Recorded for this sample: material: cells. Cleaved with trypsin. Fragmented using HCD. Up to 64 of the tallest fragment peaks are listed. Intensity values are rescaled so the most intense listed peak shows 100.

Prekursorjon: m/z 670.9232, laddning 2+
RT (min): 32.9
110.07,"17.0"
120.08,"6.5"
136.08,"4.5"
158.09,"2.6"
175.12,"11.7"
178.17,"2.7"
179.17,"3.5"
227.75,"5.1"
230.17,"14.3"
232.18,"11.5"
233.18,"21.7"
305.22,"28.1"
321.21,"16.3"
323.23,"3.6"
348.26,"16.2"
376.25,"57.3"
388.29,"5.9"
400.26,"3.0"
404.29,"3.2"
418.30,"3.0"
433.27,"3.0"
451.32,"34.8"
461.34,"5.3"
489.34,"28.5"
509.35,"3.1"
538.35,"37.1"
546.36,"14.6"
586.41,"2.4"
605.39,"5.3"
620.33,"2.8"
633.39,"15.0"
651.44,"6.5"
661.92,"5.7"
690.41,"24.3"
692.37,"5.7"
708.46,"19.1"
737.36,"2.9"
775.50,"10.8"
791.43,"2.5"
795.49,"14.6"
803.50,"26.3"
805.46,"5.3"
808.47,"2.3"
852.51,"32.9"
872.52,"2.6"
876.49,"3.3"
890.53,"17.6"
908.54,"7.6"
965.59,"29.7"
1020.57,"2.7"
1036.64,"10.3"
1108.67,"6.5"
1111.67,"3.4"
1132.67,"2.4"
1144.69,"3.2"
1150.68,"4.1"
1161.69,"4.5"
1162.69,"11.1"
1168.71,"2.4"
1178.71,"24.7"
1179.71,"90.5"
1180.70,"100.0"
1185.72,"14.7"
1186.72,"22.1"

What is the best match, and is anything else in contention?
[TMTpro]-ALGSGISK[TMTpro], probability 0.99

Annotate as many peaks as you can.
305.22 (cleaved tag), 348.26 (a1), 376.25 (b1), 451.32 (y1), 461.34 (a2), 489.34 (b2), 538.35 (y2), 546.36 (b3), 605.39 (a4), 633.39 (b4), 651.44 (y3), 661.92 (precursor-18(2+)), 690.41 (b5), 708.46 (y4), 775.50 (a6), 795.49 (y5), 803.50 (b6), 852.51 (y6), 872.52 (b7-18), 890.53 (b7), 965.59 (y7)

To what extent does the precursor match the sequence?
The calculated m/z equals 670.9233; accordingly, the error equals -0.1 ppm.